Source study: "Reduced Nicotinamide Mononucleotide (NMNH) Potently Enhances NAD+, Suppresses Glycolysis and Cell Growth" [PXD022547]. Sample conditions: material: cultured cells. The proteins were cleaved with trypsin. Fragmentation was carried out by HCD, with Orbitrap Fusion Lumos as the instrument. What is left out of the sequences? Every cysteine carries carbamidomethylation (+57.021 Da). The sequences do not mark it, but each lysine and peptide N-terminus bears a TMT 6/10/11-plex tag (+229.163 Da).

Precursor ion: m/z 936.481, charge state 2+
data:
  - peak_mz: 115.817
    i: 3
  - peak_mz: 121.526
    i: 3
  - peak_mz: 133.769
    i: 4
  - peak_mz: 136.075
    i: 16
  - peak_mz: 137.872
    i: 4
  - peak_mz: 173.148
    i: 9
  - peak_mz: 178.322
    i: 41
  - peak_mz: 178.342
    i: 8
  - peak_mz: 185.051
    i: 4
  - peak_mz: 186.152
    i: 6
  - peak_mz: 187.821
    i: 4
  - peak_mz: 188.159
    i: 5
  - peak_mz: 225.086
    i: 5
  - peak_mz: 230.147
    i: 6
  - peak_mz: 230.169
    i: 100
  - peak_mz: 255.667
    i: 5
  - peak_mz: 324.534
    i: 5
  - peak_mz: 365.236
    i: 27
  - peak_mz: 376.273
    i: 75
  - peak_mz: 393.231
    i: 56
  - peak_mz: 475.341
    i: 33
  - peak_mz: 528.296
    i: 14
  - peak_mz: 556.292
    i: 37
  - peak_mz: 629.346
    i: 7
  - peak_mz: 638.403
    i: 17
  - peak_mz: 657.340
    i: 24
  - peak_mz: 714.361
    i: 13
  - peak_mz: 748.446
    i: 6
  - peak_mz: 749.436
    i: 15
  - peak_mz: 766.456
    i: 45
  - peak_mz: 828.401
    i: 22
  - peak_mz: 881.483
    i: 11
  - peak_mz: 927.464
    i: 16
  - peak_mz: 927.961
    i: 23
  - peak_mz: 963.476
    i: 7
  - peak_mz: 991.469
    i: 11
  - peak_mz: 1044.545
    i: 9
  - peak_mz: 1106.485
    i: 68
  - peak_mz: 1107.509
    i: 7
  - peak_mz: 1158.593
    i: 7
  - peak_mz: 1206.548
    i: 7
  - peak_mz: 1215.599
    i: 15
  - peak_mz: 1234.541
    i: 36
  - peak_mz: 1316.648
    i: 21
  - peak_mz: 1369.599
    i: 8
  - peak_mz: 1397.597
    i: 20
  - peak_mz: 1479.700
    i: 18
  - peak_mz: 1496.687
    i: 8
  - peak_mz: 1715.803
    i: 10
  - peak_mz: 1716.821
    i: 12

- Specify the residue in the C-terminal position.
  K (lysine).

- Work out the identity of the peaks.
  y1 +K (376.27); y2 +V (475.34); y3 +Y (638.40); y4 +Q (766.46); y5 +D (881.48); y6 +Y (1044.55); y7 +N (1158.59); y8 +G (1215.60); y9 +T (1316.65); y10 +Y (1479.70); b1 +Y (393.23); b2 +Y (556.29); b3 +T (657.34); b4 +G (714.36); b5 +N (828.40); b6 +Y (991.47); b7 +D (1106.49); b8 +Q (1234.54); b9 +Y (1397.60); b10 +V (1496.69); y4-H2O (748.45); y4-NH3 (749.44); a1 (365.24); a2 (528.30); a3 (629.35); a8 (1206.55); precursor-H2O++ (927.46); precursor-NH3++ (927.96); Y immonium (136.08); cleaved tag (230.17)

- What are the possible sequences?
  YYTGNYDQYVK, 0.99

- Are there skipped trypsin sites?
  Missed cleavages: none.

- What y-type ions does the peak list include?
  y1, y2, y3, y4, y5, y6, y7, y8, y9 and y10.